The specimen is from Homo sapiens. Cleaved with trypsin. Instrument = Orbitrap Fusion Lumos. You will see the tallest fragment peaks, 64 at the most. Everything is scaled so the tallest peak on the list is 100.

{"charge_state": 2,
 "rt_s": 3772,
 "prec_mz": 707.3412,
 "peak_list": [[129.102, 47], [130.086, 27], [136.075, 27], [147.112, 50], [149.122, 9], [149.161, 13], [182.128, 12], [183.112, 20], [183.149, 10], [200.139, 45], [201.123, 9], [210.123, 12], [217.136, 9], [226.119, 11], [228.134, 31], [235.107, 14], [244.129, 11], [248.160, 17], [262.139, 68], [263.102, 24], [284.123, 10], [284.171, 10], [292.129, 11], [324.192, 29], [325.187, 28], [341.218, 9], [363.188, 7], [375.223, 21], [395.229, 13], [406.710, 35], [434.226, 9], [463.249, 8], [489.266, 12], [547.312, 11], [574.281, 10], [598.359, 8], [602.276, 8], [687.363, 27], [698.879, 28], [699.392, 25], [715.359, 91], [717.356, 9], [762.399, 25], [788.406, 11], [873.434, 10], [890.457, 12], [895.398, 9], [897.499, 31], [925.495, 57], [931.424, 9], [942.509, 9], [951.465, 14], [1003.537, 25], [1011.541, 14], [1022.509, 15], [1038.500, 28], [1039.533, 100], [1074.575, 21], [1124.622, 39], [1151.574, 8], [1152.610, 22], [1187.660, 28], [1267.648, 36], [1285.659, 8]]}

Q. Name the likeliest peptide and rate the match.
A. FDLSYNLNYHK (prob. 0.99)

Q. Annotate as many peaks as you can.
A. 129.102 is y1-H2O, 130.086 is y1-NH3, 136.075 is imm(Y), 147.112 is y1, 235.107 is a2, 263.102 is b2, 284.171 is y2, 788.406 is y6, 951.465 is y7, 1038.500 is y8, 1151.574 is y9
Probably co-isolated: QVLALQSQLADTK, charge 2, m/z 707.90; its peaks: 228.134 is b2, 248.160 is y2, 341.218 is b3, 363.188 is y3, 434.226 is y4, 762.399 is y7, 890.457 is y8, 1003.537 is y9, 1074.575 is y10, 1187.660 is y11